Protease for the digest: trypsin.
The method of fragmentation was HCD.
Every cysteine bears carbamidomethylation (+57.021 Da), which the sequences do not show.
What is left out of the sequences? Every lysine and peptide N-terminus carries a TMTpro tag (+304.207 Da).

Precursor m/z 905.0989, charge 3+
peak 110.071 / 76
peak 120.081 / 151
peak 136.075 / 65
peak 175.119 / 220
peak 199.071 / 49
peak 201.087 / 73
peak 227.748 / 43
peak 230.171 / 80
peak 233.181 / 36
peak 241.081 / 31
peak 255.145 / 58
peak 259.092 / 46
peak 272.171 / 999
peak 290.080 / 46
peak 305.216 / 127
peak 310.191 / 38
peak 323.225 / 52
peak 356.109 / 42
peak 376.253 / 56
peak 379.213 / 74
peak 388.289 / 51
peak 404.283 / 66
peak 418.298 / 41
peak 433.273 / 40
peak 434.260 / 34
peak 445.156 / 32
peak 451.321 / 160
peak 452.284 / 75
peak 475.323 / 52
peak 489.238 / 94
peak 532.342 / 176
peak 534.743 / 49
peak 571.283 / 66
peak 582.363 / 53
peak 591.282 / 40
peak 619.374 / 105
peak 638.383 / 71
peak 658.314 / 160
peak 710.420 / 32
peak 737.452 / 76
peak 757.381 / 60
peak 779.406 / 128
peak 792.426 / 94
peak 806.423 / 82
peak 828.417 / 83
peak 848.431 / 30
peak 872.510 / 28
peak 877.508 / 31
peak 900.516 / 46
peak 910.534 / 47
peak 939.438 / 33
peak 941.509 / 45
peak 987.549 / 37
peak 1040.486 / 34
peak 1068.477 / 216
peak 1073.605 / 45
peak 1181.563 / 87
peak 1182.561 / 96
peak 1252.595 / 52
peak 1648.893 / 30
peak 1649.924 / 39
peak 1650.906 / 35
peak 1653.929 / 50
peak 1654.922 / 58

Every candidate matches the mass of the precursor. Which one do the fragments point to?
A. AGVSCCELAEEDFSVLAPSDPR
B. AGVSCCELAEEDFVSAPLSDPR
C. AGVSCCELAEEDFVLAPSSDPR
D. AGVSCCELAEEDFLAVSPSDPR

D - AGVSCCELAEEDFLAVSPSDPR. b and y ions with a match: 13 for A, 12 for B, 13 for C and 16 for D.

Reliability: 0.99
Annotation: imm(F) at 120.081, y1 at 175.119, internal AE at 201.087, internal EE-H2O at 241.081, y2-NH3 at 255.145, internal EE at 259.092, y2 at 272.171, internal CE at 290.080, cleaved tag at 305.216, b1 at 376.253, b2 at 433.273, internal AEED at 445.156, b3 at 532.342, y5 at 571.283, b4 at 619.374, y6 at 658.314, y7 at 757.381, b5 at 779.406, y8 at 828.417, b6 at 939.438, y9 at 941.509, a7 at 1040.486, b7 at 1068.477, b8 at 1181.563, b8 isotope at 1182.561, b9 at 1252.595